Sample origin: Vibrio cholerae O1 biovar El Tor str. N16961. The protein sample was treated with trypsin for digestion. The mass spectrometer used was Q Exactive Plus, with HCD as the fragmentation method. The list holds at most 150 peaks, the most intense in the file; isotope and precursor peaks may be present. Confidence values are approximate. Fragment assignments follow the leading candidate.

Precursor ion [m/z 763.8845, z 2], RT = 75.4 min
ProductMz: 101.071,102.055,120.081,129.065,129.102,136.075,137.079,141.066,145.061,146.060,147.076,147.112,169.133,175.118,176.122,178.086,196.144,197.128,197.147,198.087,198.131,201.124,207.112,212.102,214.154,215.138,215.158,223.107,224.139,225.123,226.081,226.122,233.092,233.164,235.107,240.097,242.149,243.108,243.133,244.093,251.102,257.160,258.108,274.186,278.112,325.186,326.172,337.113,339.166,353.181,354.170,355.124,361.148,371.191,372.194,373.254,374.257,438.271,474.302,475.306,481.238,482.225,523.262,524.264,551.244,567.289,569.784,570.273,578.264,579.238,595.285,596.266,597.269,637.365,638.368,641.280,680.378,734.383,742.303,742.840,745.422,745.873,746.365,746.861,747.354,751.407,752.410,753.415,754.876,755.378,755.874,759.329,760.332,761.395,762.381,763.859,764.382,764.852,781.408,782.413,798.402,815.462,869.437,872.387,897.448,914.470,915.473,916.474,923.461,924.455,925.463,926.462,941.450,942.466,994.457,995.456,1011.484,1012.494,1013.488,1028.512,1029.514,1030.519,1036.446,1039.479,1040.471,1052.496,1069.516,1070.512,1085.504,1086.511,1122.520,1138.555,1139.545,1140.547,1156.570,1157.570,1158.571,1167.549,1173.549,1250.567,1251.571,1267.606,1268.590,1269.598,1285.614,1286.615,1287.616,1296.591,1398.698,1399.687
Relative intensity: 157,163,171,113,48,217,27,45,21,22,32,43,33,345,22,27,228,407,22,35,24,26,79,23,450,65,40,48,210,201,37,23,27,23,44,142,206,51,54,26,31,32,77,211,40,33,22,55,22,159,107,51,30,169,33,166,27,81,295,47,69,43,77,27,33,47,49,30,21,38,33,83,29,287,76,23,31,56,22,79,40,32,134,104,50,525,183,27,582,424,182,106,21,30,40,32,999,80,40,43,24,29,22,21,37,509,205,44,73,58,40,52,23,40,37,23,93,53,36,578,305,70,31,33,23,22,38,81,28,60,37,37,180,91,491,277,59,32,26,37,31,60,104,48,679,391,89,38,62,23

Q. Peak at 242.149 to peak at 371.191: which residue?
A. The difference is 129.042, which corresponds to glutamate (E), residue mass 129.043.

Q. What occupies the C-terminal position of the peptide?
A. Arginine [R].

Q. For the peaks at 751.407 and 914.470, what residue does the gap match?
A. The spacing of 163.063 matches tyrosine (Y), whose residue mass is 163.063.

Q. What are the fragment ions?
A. 175.118 y1+ +R, 274.186 y2+ +V, 373.254 y3+ +V, 474.302 y4+ +T, 637.365 y5+ +Y, 751.407 y6+ +N, 914.470 y7+ +Y, 1028.512 y8+ +N, 1156.570 y9+ +Q, 1285.614 y10+ +E, 1398.698 y11+ +L, 242.149 b2+ +QL, 371.191 b3+ +E, 257.160 y2-NH3+, 734.383 y6-NH3+, 897.448 y7-NH3+, 1011.484 y8-NH3+, 1138.555 y9-H2O+, 1139.545 y9-NH3+, 569.784 y9-H2O++, 570.273 y9-NH3++, 1267.606 y10-H2O+, 1268.590 y10-NH3+, 224.139 b2-H2O+, 225.123 b2-NH3+, 353.181 b3-H2O+, 481.238 b4-H2O+, 482.225 b4-NH3+, 595.285 b5-H2O+, 596.266 b5-NH3+, 759.329 b6-NH3+, 872.387 b7-H2O+, 101.071 a1+, 214.154 a2+, 754.876 p-H2O++, 201.124 int(TV), 215.138 int(LE-CO), 240.097 int(EQ-H2O), 243.108 int(QN), 243.133 int(LE), 258.108 int(EQ), 278.112 int(NY), 102.055 immonium E, 136.075 immonium Y, 137.079 immonium Y iso1, 176.122 y1+ iso1, 215.158 a2+ iso1, 372.194 b3+ iso1, 374.257 y3+ iso1, 475.306 y4+ iso1, 597.269 b5-NH3+ iso1, 638.368 y5+ iso1, 752.410 y6+ iso1, 753.415 y6+ iso2, 755.378 p-H2O++ iso1, 755.874 p-H2O++ iso2, 760.332 b6-NH3+ iso1, 915.473 y7+ iso1, 916.474 y7+ iso2, 1012.494 y8-NH3+ iso1, 1029.514 y8+ iso1, 1030.519 y8+ iso2, 1140.547 y9-NH3+ iso1, 1157.570 y9+ iso1, 1158.571 y9+ iso2, 1269.598 y10-NH3+ iso1, 1286.615 y10+ iso1, 1287.616 y10+ iso2

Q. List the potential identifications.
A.
#1 QLEQNYNYTVVR | high

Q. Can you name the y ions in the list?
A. y1, y2, y3, y4, y5, y6, y7, y8, y9, y10 and y11.

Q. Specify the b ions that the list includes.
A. b2 and b3.